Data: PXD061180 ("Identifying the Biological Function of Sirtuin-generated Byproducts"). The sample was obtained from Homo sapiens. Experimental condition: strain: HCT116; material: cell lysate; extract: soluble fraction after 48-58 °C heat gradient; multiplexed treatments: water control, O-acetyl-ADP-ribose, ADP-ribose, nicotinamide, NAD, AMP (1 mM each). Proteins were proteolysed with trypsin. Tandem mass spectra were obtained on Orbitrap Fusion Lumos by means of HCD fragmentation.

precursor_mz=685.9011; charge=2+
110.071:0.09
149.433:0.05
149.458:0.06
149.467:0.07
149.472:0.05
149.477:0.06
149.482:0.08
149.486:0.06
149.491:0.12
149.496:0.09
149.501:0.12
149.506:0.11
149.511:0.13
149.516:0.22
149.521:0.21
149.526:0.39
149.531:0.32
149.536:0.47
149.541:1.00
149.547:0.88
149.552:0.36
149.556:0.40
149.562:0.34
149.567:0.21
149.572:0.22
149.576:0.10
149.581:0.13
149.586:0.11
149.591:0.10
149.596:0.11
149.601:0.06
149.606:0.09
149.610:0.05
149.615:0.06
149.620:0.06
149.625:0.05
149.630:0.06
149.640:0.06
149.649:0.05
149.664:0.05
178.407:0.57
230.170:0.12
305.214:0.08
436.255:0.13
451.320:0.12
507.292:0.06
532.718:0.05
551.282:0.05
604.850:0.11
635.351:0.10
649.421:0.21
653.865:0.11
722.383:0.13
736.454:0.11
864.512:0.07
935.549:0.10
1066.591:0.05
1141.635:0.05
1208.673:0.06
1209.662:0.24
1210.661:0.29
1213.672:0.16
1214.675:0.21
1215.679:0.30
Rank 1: [+304.2071]-MAGASPTK[+304.2071]
Estimated probability: 90%
Modified residues: a TMTpro tag on the N-terminus and a TMTpro tag on K8 | Formula: C47[13C]14H105N11[15N]4O17S | Error: -0.6 ppm | Matched intensity: 10% | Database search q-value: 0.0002 | From protein: Protein OS-9 (OS9, Q13438) | Location: 296-303 | Neutral mass: 1369.788 Da | Residues the ladder does not order: G3-A4, P6-T7
Annotation:
110.071:0.09 (unknown)
149.433:0.05 (unknown)
149.458:0.06 (unknown)
149.467:0.07 (unknown)
149.472:0.05 (unknown)
149.477:0.06 (unknown)
149.482:0.08 (unknown)
149.486:0.06 (unknown)
149.491:0.12 (unknown)
149.496:0.09 (unknown)
149.501:0.12 (unknown)
149.506:0.11 (unknown)
149.511:0.13 (unknown)
149.516:0.22 (unknown)
149.521:0.21 (unknown)
149.526:0.39 (unknown)
149.531:0.32 (unknown)
149.536:0.47 (unknown)
149.541:1.00 (unknown)
149.547:0.88 (unknown)
149.552:0.36 (unknown)
149.556:0.40 (unknown)
149.562:0.34 (unknown)
149.567:0.21 (unknown)
149.572:0.22 (unknown)
149.576:0.10 (unknown)
149.581:0.13 (unknown)
149.586:0.11 (unknown)
149.591:0.10 (unknown)
149.596:0.11 (unknown)
149.601:0.06 (unknown)
149.606:0.09 (unknown)
149.610:0.05 (unknown)
149.615:0.06 (unknown)
149.620:0.06 (unknown)
149.625:0.05 (unknown)
149.630:0.06 (unknown)
149.640:0.06 (unknown)
149.649:0.05 (unknown)
149.664:0.05 (unknown)
178.407:0.57 (unknown)
230.170:0.12 (unknown)
305.214:0.08 (whole tag)
436.255:0.13 (b1)
451.320:0.12 (y1)
507.292:0.06 (b2)
532.718:0.05 (unknown)
551.282:0.05 (unknown)
604.850:0.11 (unknown)
635.351:0.10 (b4)
649.421:0.21 (y3)
653.865:0.11 (unknown)
722.383:0.13 (b5)
736.454:0.11 (y4)
864.512:0.07 (y6)
935.549:0.10 (y7)
1066.591:0.05 (unknown)
1141.635:0.05 (unknown)
1208.673:0.06 (unknown)
1209.662:0.24 (unknown)
1210.661:0.29 (unknown)
1213.672:0.16 (unknown)
1214.675:0.21 (unknown)
1215.679:0.30 (unknown)